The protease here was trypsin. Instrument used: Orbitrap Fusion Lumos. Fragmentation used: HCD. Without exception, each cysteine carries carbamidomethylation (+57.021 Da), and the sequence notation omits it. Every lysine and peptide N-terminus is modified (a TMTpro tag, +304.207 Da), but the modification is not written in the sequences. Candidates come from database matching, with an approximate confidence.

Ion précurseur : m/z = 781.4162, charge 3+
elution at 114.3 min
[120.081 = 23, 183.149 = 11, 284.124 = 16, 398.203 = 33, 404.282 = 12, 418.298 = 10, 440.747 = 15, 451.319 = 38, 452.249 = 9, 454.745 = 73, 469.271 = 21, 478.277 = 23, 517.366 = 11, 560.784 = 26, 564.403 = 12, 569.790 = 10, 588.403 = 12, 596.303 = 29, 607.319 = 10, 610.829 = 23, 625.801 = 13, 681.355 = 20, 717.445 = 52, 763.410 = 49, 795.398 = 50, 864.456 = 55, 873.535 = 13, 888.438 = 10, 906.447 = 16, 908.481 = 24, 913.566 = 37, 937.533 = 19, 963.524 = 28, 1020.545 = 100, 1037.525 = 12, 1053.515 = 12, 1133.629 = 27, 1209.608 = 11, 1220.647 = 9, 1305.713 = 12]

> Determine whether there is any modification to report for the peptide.
Yes, modified as follows: oxidation on M1.

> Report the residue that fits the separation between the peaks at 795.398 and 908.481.
They sit 113.083 apart, and that matches leucine or isoleucine (L/I) (residue mass 113.084).

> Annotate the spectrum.
y(4)+ = 478.277, y(5)+ = 607.319, y(7)+ = 763.410, y(8)+ = 864.456, y(9)+ = 963.524, y(10)+ = 1020.545, y(11)+ = 1133.629, y(13)+ = 1305.713, b(1)+ = 452.249, b(3)+ = 681.355, b(4)+ = 795.398, b(5)+ = 908.481, b(6)+ = 1037.525, b(8)+ = 1209.608, F immonium = 120.081

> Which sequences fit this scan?
M[Oxidation]TQNIETALGVTGVEGVFR
Conf.: very high
Probable co-eluting peptide: VLAEPVPLPADPM[Oxidation]ELK (3+), giving y(1)+ = 451.319, b(2)+ = 517.366, y(2)+ = 564.403, b(3)+ = 588.403, b(4)+ = 717.445, b(6)+ = 913.566, y(5)+ = 937.533, y(8)+ = 1220.647